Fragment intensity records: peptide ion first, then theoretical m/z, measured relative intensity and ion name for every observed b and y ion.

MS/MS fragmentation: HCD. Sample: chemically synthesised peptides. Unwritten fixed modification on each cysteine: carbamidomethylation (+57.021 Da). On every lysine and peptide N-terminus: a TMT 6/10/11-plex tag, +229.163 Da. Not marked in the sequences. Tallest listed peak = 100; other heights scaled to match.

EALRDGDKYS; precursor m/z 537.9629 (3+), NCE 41
106.050 3 y1
269.113 7 y2
350.221 11 b4^2+
359.213 36 b1
407.735 21 b5^2+
430.250 68 b2
436.245 4 b6^2+
493.759 100 b7^2+
535.277 3 y7^2+
543.334 42 b3
591.819 2 y8^2+
626.371 42 y3
627.338 24 y9^2+
699.435 1 b4
741.398 7 y4
798.419 23 y5
814.462 2 b5
913.446 16 y6
986.510 14 b7

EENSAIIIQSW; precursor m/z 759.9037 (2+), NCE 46
205.097 10 y1
292.129 5 y2
359.213 11 b1
488.255 14 b2
602.298 21 b3
689.330 62 b4
760.367 100 b5
873.452 42 b6
986.536 7 b7

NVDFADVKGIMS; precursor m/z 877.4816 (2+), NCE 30
344.213 47 b1
443.282 43 b2
558.308 98 b3
674.387 59 b8^2+
702.898 43 b9^2+
705.377 19 b4
759.440 92 b10^2+
764.454 23 y5
776.414 16 b5
824.960 100 b11^2+
863.522 55 y6
891.441 70 b6
978.549 14 y7
990.509 13 b7
1049.586 8 y8
1196.655 27 y9
1311.682 11 y10

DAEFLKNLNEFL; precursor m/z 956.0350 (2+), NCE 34
132.102 2 y1
279.170 5 y2
345.197 46 b1
416.234 16 b2
545.277 37 b3
581.847 30 b6^2+
638.869 55 b7^2+
692.345 27 b4
695.411 36 b8^2+
752.432 69 b9^2+
805.429 18 b5
816.953 100 b10^2+
890.488 35 b11^2+
1106.641 10 y7
1162.687 4 b6
1219.725 5 y8
1276.730 3 b7
1366.793 6 y9
1495.836 2 y10
1566.873 5 y11